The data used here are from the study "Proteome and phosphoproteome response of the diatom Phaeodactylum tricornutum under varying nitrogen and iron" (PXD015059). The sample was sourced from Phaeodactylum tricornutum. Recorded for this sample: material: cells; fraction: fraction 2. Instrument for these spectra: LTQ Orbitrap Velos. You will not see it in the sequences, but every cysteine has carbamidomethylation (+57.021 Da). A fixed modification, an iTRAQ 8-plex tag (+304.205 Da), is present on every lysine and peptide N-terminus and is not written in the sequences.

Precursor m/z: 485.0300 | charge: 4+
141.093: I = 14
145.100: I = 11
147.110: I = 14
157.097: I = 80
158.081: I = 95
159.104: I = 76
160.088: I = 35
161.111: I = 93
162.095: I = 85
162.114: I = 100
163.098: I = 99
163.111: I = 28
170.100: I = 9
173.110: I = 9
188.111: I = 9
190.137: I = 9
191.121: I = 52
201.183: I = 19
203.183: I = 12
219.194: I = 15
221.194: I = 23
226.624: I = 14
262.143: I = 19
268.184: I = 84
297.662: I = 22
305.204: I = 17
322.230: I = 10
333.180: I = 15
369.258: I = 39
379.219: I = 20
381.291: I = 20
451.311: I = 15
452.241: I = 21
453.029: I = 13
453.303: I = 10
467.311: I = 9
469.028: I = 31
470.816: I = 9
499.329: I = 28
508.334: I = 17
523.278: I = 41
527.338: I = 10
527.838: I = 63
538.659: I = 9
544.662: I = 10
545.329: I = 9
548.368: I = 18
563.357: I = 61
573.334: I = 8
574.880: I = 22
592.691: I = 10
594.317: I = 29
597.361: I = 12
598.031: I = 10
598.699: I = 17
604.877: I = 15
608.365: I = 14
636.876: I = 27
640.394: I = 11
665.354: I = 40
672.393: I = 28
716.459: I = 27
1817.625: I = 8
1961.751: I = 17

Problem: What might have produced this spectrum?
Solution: M(+15.99)AAAM(+15.99)AGGKGK (very strong)

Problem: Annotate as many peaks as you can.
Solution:
tag ion	305.20
y1	451.31
b1	452.24
prec-CH4SO++++	469.03
y3++	470.82
y4++	499.33
y2	508.33
b2	523.28
y5++	527.84
y6++	563.36
b3	594.32
y7-CH4SO++	604.88
y7++	636.88
y8-CH4SO++	640.39
b4	665.35
y8++	672.39

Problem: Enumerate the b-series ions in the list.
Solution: b1, b2, b3 and b4.

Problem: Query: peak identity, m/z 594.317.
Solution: That peak, m/z 594.317, is b3: the first 3 residues (MAA), charge 1+.